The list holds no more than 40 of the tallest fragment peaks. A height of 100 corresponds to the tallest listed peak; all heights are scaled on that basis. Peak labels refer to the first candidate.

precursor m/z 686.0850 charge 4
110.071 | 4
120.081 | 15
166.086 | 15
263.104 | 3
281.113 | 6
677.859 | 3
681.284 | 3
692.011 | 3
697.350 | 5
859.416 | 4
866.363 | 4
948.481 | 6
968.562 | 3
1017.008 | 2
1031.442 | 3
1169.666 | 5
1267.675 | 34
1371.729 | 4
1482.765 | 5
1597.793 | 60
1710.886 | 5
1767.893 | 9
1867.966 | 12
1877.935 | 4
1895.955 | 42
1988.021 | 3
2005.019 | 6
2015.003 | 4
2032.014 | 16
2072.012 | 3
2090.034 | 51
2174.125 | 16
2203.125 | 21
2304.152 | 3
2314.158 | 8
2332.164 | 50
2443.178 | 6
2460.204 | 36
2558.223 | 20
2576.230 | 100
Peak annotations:
166.086: y1 +F
281.113: y2 +D
1031.442: y9
968.562: b8
1267.675: b11 +PSD
677.859: b12 2+ +S
1482.765: b13 +Q
1597.793: b14 +D
1710.886: b15 +L
1767.893: b16 +G
1895.955: b17 +Q
948.481: b17 2+
1017.008: b18 2+ +H
2090.034: b19 +G
697.350: b19 3+
2203.125: b20 +L
2332.164: b21 +E
2576.230: b23 +ED
859.416: b23 3+
263.104: y2-H2O
1877.935: b17-H2O
2015.003: b18-H2O
2072.012: b19-H2O
2314.158: b21-H2O
2443.178: b22-H2O
2558.223: b23-H2O
1867.966: a17
110.071: imm. H
120.081: imm. F
Top candidate: LRSLDRNLPSDSQDLGQHGLEEDF - 0.99
Mods: none
Chemical formula: C115H181N35O43
Calculated monoisotopic mass: 2740.3052 Da
Error: +2.1 ppm
Matched intensity: 84%
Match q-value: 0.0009
Species: Homo sapiens
Order not shown by the fragments: L1-L8, P9-D11

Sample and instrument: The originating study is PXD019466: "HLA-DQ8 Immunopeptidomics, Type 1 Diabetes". The material is from Homo sapiens. Peptides analyzed as is, no protease digest. Mass spectrometer: Orbitrap Fusion.